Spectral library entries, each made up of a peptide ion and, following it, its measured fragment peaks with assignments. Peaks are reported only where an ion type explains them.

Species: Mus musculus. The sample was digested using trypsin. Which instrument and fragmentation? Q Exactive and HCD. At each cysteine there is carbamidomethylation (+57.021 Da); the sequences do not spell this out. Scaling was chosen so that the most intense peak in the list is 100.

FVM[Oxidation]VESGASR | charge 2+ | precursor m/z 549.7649
84.045  11 imm(E-H2O) | 102.055  5 imm(E) | 120.080  100 imm(F) | 175.118  21 y1 | 219.148  69 a2 |
247.143  32 b2 | 262.150  7 y2 | 390.208  11 y4 | 394.178  17 b3 | 477.241  41 y5 |
588.269  8 y6-H2O | 606.282  54 y6 | 705.350  55 y7 | 788.387  52 y8-CH4SO | 852.386  26 y8
Probability: 99%

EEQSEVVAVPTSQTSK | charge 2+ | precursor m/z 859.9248
198.087  6 QS-H2O internal | 199.071  6 SE-H2O internal | 216.097  3 QS internal | 217.081  7 SE internal | 229.118  3 EV internal |
231.096  3 a2 | 240.096  3 EQ-H2O internal | 241.081  10 b2-H2O | 258.107  5 EQ internal | 259.092  6 b2 |
270.180  3 VVA internal | 316.149  5 SEV internal | 327.129  7 EQS-H2O internal | 335.193  4 y3 | 345.139  5 EQS internal |
369.139  21 b3-H2O | 387.149  11 b3 | 414.197  6 PTSQ internal | 456.170  9 b4-H2O | 463.248  5 y4 |
474.182  3 b4 | 515.244  4 PTSQT internal | 550.282  7 y5 | 585.213  8 b5-H2O | 603.223  7 b5 |
651.330  2 y6 | 684.280  7 b6-H2O | 702.292  4 b6 | 730.375  8 y7-H2O | 748.381  100 y7 |
783.348  3 b7-H2O | 801.360  2 b7 | 829.431  2 y8-H2O | 847.451  20 y8 | 872.397  3 b8 |
918.486  32 y9 | 1017.554  26 y10 | 1116.621  11 y11 | 1117.632  12 y11 M+1 | 1245.658  5 y12 |
1332.697  3 y13 | 1333.699  4 y13 M+1
Probability: 99%

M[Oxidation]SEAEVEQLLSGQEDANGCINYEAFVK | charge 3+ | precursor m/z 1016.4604
235.075  49 b2 | 246.181  41 y2 | 273.119  25 SGQ internal | 364.117  50 b3 | 435.155  39 b4 |
464.287  35 y4 | 564.197  45 b5 | 593.327  31 y5 | 663.263  39 b6 | 756.392  57 y6 |
870.440  100 y7 | 920.360  57 b8 | 983.518  42 y8 | 1033.447  60 b9 | 1200.572  54 y10 |
1314.607  42 y11 | 1315.602  59 y11 M+1 | 1500.668  27 y13 | 1501.672  30 y13 M+1 | 1629.721  29 y14
Probability: 99%

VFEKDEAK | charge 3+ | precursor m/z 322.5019
72.081  100 imm(V) | 84.045  5 imm(E-H2O) | 84.081  33 imm(K-NH3) | 101.107  2 imm(K) | 102.055  6 imm(E) |
120.080  77 imm(F) | 129.102  37 y1-H2O | 130.086  12 y1-NH3 | 147.112  12 y1 | 200.139  3 y2-H2O |
218.149  13 y2 | 219.149  5 a2 | 244.128  3 b4-NH3++ | 245.075  4 DE internal | 249.122  13 FE-CO internal |
277.117  3 FE internal | 287.147  3 y5-NH3++ | 316.113  1 DEA internal | 329.181  6 y3-H2O | 347.192  4 y3 |
351.176  7 y6-H2O++ | 355.159  4 EKD-H2O internal | 360.181  2 y6++ | 373.171  3 EKD internal | 433.715  5 y7++ |
444.207  3 y4-H2O | 462.218  11 y4 | 520.240  2 FEKD internal | 590.313  12 y5 | 701.344  2 y6-H2O |
719.354  7 y6
Probability: 99%

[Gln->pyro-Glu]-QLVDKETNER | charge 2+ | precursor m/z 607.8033
84.045  4 a1 | 84.081  26 imm(K-NH3) | 86.097  25 imm(L/I) | 112.087  5 imm(R-NH3) | 175.118  37 y1 |
185.164  17 LV-CO internal | 197.128  14 a2 | 213.159  6 LV internal | 215.102  11 VD internal | 225.122  4 b2 |
244.128  24 DK internal | 296.196  8 a3 | 304.160  5 y2 | 324.191  9 b3 | 380.184  11 y6-NH3++ |
388.697  32 y6++ | 418.203  17 y3 | 437.204  8 y7-H2O++ | 446.210  28 y7++ | 486.742  6 y8-H2O++ |
495.745  18 y8++ | 519.250  56 y4 | 598.797  19 prec-H2O++ | 630.283  10 y5-H2O | 648.293  100 y5 |
678.348  6 b6-H2O | 696.355  12 b6 | 776.389  39 y6 | 891.414  64 y7 | 990.480  8 y8 |
1040.491  4 b9
Probability: 99%